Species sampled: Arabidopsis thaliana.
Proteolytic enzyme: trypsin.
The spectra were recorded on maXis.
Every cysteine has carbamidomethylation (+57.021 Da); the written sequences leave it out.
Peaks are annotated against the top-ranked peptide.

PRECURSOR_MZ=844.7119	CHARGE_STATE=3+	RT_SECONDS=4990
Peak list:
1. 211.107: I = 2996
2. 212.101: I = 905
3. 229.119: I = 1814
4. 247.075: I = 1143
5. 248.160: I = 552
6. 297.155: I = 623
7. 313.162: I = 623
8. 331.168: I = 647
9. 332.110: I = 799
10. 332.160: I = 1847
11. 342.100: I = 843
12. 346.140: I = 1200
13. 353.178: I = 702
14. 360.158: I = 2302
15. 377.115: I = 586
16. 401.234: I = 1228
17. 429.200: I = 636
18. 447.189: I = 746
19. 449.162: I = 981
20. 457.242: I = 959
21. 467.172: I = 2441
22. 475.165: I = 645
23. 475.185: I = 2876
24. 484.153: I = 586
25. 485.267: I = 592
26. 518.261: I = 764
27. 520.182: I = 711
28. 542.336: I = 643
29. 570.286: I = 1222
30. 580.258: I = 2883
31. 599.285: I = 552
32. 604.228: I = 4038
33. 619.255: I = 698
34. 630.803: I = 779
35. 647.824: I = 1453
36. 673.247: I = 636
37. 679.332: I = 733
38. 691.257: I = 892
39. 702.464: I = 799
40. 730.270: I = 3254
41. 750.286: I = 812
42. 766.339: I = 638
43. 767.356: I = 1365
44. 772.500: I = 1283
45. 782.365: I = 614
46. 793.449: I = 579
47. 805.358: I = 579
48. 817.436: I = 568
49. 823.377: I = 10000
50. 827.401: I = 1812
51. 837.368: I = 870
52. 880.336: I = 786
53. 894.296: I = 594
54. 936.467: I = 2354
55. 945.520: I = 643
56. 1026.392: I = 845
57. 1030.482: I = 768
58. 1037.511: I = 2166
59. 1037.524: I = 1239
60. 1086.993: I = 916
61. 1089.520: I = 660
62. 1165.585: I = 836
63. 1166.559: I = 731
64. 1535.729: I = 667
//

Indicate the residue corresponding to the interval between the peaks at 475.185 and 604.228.
The gap is 129.043, which matches glutamate (E), residue mass 129.043.

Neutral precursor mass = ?
2531.114 Da, obtained as 3 × (m/z − 1.00728).

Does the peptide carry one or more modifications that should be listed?
Yes (acetylation on the N-terminus).

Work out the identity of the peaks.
[(467.172, "y3+"), (580.258, "y4+"), (679.332, "y5+"), (823.377, "y7+"), (936.467, "y8+"), (1037.511, "y9+"), (1165.585, "y10+"), (827.401, "y14++"), (1086.993, "y19++"), (229.119, "b2+"), (360.158, "b3+"), (475.185, "b4+"), (604.228, "b5+"), (691.257, "b6+"), (1026.392, "b9+"), (449.162, "y3-H2O+"), (805.358, "y7-H2O+"), (211.107, "b2-H2O+"), (673.247, "b6-H2O+"), (730.270, "b7-H2O+"), (332.160, "a3+"), (447.189, "a4+"), (247.075, "MD internal"), (332.110, "DES internal"), (346.140, "VMD internal"), (457.242, "VQQT internal")]

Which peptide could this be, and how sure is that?
(ac)-SVMDESGMFNVQQTIGSVLCCK
Match probability: 99%
Alternatives: none found

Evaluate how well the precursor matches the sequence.
The deviation from the calculated m/z of 844.7128 is -1.0 ppm.

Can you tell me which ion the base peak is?
What appears at m/z 823.377 is y7+, namely the last 7 residues (GSVLCCK), charge 1+.

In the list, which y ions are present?
y3, y4, y5, y7, y8, y9, y10, y14 and y19.